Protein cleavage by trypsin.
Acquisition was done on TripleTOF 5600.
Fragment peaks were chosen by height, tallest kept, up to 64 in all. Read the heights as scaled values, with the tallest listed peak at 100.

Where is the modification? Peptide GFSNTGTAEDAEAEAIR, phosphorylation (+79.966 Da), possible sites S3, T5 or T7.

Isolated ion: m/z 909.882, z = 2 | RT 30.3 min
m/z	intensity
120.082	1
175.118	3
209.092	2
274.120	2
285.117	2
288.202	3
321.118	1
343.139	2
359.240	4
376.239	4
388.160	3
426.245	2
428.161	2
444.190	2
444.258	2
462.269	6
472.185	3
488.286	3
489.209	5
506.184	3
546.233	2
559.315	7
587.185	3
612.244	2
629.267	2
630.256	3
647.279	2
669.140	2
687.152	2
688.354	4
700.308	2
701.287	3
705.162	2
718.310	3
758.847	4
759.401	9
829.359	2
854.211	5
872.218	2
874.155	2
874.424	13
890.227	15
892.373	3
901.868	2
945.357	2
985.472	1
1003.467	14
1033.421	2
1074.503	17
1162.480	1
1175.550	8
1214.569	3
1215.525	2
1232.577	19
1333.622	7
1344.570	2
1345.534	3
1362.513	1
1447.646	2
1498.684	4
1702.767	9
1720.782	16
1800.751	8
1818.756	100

y13 at 1333.622 and y14 at 1447.646 can be explained by S3 but not by T5. S3 fits y11 at 1175.550, y12 at 1232.577 and y13 at 1333.622; the alternative, T7, fails to. Modified at S3: GFS[Phospho]NTGTAEDAEAEAIR.

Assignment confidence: 99%
Ion assignments:
1818.76 parent
1232.58 y12
1074.50 y10
1003.47 y9
874.42 y8
759.40 y7
1175.55 y11
559.32 y5
1333.62 y13
489.21 b5-H3PO4
359.24 y3
688.35 y6
758.85 y15-H3PO4 2+
718.31 b8-H3PO4
388.16 b4-H3PO4
1214.57 y12-H2O
587.19 b5
488.29 y4
175.12 y1
288.20 y2
647.28 b7-H3PO4
1447.65 y14
546.23 b6-H3PO4
274.12 b3-H3PO4
1033.42 b11-H3PO4
120.08 immonium F